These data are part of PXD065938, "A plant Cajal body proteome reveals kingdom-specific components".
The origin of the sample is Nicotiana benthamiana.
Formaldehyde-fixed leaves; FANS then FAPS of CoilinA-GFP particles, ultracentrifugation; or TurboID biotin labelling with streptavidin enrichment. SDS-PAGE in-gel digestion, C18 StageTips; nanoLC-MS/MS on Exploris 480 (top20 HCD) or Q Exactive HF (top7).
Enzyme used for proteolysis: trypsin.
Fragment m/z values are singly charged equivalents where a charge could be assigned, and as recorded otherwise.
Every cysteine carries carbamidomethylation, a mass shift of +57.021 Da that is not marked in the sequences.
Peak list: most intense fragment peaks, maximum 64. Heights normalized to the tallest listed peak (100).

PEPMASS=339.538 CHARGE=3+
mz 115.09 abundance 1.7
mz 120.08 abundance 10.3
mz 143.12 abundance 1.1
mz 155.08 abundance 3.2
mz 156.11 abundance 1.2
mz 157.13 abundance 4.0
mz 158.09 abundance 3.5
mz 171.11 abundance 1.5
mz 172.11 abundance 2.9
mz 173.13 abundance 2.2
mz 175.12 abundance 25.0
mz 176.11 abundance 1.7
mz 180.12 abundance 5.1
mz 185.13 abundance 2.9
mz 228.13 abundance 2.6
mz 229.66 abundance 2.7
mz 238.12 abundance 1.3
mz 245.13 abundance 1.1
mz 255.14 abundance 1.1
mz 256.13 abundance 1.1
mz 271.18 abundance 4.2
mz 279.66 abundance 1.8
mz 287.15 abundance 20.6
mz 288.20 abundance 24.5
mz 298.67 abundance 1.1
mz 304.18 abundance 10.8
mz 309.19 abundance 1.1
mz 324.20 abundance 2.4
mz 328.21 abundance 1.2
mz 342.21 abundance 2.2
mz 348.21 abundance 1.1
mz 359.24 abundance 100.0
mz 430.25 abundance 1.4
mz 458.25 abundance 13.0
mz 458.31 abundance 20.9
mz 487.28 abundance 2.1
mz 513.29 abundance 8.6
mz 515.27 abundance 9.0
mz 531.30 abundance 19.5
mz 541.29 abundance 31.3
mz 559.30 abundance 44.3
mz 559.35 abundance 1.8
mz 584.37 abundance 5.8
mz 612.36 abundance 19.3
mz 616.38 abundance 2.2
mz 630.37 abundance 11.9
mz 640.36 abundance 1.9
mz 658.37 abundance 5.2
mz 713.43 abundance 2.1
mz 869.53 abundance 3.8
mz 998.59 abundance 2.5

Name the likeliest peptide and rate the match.
  FRPGTVALR - 0.99

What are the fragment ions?
120.08	imm F
143.12	internal-VA-CO
155.08	internal-PG
157.13	internal-AL-CO
158.09	y1-NH3
171.11	internal-VA
175.12	y1
180.12	y3++
185.13	internal-AL
229.66	y4++
238.12	internal-PGT-H2O
256.13	internal-PGT
271.18	y2-NH3
287.15	b2-NH3
288.20	y2
304.18	b2
342.21	y3-NH3
348.21	y7-H2O++
359.24	y3
430.25	a4
458.25	b4
458.31	y4
531.30	a5
541.29	b5-H2O
559.30	b5
559.35	y5
616.38	y6
630.37	a6
640.36	b6-H2O
658.37	b6
713.43	y7
869.53	y8